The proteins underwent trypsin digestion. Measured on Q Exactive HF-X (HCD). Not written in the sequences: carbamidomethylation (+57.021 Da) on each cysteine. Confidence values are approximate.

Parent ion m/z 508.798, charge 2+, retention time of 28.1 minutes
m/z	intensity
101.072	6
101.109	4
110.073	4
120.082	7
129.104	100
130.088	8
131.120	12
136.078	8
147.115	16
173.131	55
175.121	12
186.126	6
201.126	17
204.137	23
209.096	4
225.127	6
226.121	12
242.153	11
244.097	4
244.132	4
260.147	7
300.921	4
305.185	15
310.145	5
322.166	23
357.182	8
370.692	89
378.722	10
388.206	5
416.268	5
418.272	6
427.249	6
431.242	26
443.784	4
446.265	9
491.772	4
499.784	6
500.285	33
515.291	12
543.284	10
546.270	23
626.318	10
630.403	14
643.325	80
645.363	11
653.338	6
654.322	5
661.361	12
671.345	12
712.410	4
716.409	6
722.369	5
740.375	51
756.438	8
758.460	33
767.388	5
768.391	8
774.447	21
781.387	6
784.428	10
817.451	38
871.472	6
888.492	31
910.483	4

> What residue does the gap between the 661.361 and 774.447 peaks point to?
The step is 113.086; leucine or isoleucine (L/I) has residue mass 113.084 and matches it.

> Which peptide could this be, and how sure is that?
KNLNELTGK
ID confidence: very high

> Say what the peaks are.
a1 = 101.109, y1-H2O = 129.104, y1-NH3 = 130.088, y1 = 147.115, y2-H2O = 186.126, y4-NH3++ = 201.126, y2 = 204.137, b2-NH3 = 226.121, y3 = 305.185, LNE internal = 357.182, y7-H2O++ = 378.722, y4 = 418.272, precursor-NH3++ = 500.285, y6 = 661.361, b6 = 712.410, y7-H2O = 756.438, y7 = 774.447, y8-NH3 = 871.472, y8 = 888.492

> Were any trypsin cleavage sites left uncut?
1 skipped, after K1.

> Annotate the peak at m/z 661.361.
m/z 661.361 = y6; the last 6 residues (NELTGK), charge 1+.

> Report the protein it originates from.
Small ribosomal subunit protein uS3 (rpsC, A0AAW9JXW7, Carnobacterium maltaromaticum), residues 88 to 96.

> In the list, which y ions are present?
y1, y2, y3, y4, y6, y7 and y8.